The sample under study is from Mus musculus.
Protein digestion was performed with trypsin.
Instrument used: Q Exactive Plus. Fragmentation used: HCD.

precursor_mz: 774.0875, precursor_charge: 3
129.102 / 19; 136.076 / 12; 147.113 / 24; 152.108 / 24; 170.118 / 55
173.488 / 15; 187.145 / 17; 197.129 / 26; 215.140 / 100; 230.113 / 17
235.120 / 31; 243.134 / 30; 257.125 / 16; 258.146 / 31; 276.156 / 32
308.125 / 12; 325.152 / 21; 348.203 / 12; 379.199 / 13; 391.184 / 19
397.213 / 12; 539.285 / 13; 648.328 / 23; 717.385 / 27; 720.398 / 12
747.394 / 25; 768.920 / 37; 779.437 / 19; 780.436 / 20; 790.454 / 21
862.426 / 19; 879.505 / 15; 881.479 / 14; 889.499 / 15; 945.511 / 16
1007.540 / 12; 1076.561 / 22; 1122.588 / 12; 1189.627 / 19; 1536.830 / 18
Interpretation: ELATQQLPHLLK[hydroxyisobutyryl]DVGSLDEK - 0.90
Modified residues: hydroxyisobutyrylation on K12
Precursor mass error: +3.7 ppm
Explained intensity: 63%
Bonds covered: 12 of 19
From protein: Protein S100-A13 (S100a13, P97352)
Order not fixed by the main ion series: E1-L2, A3-Q5, Q6-L7, H9-L10, G15-L17
Interpreted peaks: {"129.102": "y1-H2O", "147.113": "y1", "215.140": "a2", "230.113": "int TQ", "235.120": "int PH", "243.134": "b2", "257.125": "int QQ", "258.146": "y2-H2O", "276.156": "y2", "348.203": "int LPH", "391.184": "y3", "397.213": "b4-H2O", "648.328": "y6", "720.398": "y12 2+", "747.394": "y7", "768.920": "y13 2+", "790.454": "int PHLLK[hydroxyisobutyryl]D", "862.426": "y8", "881.479": "b8", "889.499": "y15 2+", "1076.561": "y9", "1189.627": "y10", "1536.830": "y13"}